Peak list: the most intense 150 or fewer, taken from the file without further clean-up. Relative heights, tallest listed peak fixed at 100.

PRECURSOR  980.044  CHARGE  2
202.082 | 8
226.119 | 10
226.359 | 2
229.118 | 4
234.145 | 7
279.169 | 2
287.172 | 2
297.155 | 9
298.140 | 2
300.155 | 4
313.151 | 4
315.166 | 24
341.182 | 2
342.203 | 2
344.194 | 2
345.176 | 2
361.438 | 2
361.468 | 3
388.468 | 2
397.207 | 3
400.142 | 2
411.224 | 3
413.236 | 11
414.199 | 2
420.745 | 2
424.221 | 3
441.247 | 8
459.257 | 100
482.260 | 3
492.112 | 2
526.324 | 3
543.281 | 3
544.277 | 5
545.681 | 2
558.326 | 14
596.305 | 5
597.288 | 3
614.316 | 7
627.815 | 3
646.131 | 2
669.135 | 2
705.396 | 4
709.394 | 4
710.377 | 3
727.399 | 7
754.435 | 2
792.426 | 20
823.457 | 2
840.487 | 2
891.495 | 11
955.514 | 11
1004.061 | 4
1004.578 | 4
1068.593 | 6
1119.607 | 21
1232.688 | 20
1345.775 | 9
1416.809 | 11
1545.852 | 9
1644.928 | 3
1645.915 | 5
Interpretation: NSIVEALIDIVSFVPQSK (confident)
Chemical formula: C89H147N21O28
Intensity explained: 84%
Backbone bonds with an ion: 14 of 17
Protein: Coatomer subunit gamma (SEC21, P32074)
Protein's organism: Saccharomyces cerevisiae
Observed mass: 1958.073 Da
Residues the ladder does not order: N1-S2, P15-Q16, S17-K18
Marked peaks: b2 202.08 | internal PQ 226.12 | internal VE 229.12 | y2 234.15 | a3 287.17 | b3-H2O 297.16 | b3-NH3 298.14 | internal VEA 300.16 | internal PQS 313.15 | b3 315.17 | internal IVE 342.20 | y3-H2O 344.19 | y3-NH3 345.18 | b4-NH3 397.21 | y4-H2O 441.25 | y4 459.26 | b5 543.28 | y5 558.33 | b6-H2O 596.31 | b6-NH3 597.29 | b6 614.32 | y6 705.40 | b7-H2O 709.39 | b7-NH3 710.38 | b7 727.40 | y7 792.43 | b8-NH3 823.46 | b8 840.49 | y8 891.50 | b9 955.51 | y9 1004.58 | b10 1068.59 | y10 1119.61 | y11 1232.69 | y12 1345.78 | y13 1416.81 | y14 1545.85 | y15 1644.93

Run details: Origin (species): Saccharomyces cerevisiae. Recorded for this sample: material: affinity pull-down eluate. The proteins had been digested by trypsin. Note that the instrument was Orbitrap Fusion Lumos. Processing: isotope clusters collapsed and converted to charge 1; other peaks left as measured.